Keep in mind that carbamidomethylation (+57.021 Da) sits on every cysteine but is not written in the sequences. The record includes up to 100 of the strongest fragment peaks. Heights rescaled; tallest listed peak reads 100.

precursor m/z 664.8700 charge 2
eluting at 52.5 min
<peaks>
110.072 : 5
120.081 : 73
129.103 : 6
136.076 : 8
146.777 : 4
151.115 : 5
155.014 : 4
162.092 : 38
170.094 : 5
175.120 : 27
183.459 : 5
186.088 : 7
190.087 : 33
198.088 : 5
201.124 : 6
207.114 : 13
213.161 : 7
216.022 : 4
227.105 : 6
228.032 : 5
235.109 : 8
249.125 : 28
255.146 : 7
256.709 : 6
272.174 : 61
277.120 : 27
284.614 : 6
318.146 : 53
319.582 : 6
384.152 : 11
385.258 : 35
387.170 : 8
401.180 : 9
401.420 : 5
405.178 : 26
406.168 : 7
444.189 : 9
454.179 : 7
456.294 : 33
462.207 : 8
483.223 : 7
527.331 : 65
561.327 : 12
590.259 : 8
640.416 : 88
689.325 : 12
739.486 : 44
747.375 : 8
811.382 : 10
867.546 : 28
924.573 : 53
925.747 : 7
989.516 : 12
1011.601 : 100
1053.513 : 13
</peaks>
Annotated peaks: immonium F 120.08, a1 162.09, y1 175.12, int(GQ) 186.09, b1 190.09, int(VL) 213.16, y2-NH3 255.15, y2 272.17, b2 318.15, y3 385.26, b3-H2O 387.17, int(QSGQ) 401.18, b3 405.18, b4-H2O 444.19, y4 456.29, y5 527.33, y11-H2O++ 561.33, b5 590.26, y6 640.42, b6 689.33, y7 739.49, y8 867.55, y9 924.57, y10 1011.60
Putative peptide: [Acetyl]-FQSGQVLAALPR - fairly confident
Chemical formula: C60H97N17O17; Explained intensity: 76%; Protein: Carboxypeptidase B2 (CPB2, Q96IY4); Residues: 23-34; Taxon: Homo sapiens; Precursor neutral mass: 1327.725 Da

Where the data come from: The analysed material came from Homo sapiens. How were the ions fragmented? By HCD.